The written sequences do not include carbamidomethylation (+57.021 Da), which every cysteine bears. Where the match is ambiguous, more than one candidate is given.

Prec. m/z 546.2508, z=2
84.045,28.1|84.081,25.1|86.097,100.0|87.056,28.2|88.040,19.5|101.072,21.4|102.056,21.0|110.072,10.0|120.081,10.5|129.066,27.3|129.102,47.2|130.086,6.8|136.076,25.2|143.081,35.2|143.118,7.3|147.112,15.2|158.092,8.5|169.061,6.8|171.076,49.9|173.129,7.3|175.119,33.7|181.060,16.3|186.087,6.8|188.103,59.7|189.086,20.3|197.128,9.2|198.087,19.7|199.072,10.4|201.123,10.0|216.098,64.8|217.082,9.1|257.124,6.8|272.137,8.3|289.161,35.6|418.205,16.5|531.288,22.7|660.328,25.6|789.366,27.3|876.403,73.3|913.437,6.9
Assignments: 175.119: y1 +R, 289.161: y2 +N, 418.205: y3 +E, 531.288: y4 +I, 660.328: y5 +E, 789.366: y6 +E, 876.403: y7 +S, 216.098: b2 +NT, 158.092: y1-17, 272.137: y2-17, 198.087: b2-18, 199.072: b2-17, 87.056: a1, 188.103: a2, 171.076: internal TS-18, 189.086: internal TS, 217.082: internal SE, 84.045: imm(E-18), 86.097: imm(L/I), 102.056: imm(E)
Sequence: NTSEEIENR (prob. 99%)
Molecular formula: C42H70N14O20
Theoretical neutral mass: 1090.4891 Da
From protein: Calpain-3 (capn3a, A0A8M6Z1H5)
Taxon: Danio rerio

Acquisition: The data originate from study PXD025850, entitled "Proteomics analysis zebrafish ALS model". Sample from Danio rerio. The sample: material: whole larvae; time: 6 days post fertilization. The protein sample was treated with trypsin for digestion. MS used: Q Exactive.